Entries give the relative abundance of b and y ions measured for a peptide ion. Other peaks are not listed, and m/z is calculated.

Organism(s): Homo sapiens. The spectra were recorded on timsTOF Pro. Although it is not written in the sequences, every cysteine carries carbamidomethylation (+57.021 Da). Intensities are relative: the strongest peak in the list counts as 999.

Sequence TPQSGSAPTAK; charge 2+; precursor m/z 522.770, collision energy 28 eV
m=416.2504 h=720 y4 / m=558.2518 h=808 b6 / m=574.3195 h=903 y6
m=631.3409 h=816 y7 / m=718.3730 h=668 y8 / m=846.4316 h=999 y9

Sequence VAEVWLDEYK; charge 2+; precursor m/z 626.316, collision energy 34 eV
m=399.2238 h=628 b4 / m=439.2187 h=835 y3 / m=554.2457 h=771 y4
m=585.3031 h=592 b5 / m=667.3297 h=385 y5 / m=698.3872 h=271 b6
m=853.4091 h=999 y6 / m=952.4775 h=471 y7 / m=1081.5200 h=364 y8
m=1152.5571 h=407 y9

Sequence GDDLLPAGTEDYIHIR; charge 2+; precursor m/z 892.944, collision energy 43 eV
m=288.0826 h=350 b3 / m=288.2030 h=246 y2 / m=401.1667 h=999 b4
m=425.2619 h=340 y3 / m=514.2507 h=263 b5 / m=538.3460 h=167 y4
m=611.3035 h=276 b6 / m=682.3406 h=145 b7 / m=701.4093 h=394 y5
m=739.3621 h=153 b8 / m=816.4363 h=252 y6 / m=840.4098 h=126 b9
m=945.4789 h=241 y7 / m=1046.5265 h=235 y8 / m=1084.4794 h=298 b11
m=1103.5480 h=457 y9 / m=1174.5851 h=279 y10 / m=1271.6378 h=389 y11
m=1384.7219 h=25 y12 / m=1610.7697 h=57 b15

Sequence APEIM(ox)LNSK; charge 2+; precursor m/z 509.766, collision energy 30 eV
m=234.1448 h=465 y2 / m=348.1877 h=459 y3 / m=461.2718 h=999 y4
m=558.2592 h=296 b5 / m=608.3073 h=912 y5 / m=671.3433 h=308 b6
m=721.3913 h=889 y6 / m=850.4339 h=360 y7 / m=947.4866 h=168 y8